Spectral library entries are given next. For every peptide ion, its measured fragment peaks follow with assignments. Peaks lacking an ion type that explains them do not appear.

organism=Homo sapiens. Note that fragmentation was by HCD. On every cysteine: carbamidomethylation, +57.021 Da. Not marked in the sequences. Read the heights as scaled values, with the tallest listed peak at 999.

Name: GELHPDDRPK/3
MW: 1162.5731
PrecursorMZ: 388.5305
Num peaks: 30
102.055 205 Imm-E
110.072 948 Imm-H
112.087 22 Imm-R-NH3
129.102 171 y1-H2O
130.086 66 y1-NH3
147.113 117 y1
159.077 431 a2
187.071 161 b2
200.637 25 y3^2
244.165 61 y2
258.149 165 y4^2
288.815 26 y7^3
355.185 27 y6-H2O^2
362.181 127 internal ELH-H2O
364.190 262 y6^2
380.193 40 internal ELH
400.268 78 y3
409.221 35 a4
423.713 66 y7-H2O^2
432.720 152 y7^2
437.215 23 b4
484.215 94 internal PDDR
498.269 28 y4-NH3
515.293 295 y4
544.775 44 y9-H2O^2
613.299 33 y5-NH3
630.320 188 y5
709.362 39 y6-H2O
710.349 74 y6-NH3
727.373 999 y6
Est. probability: 0.99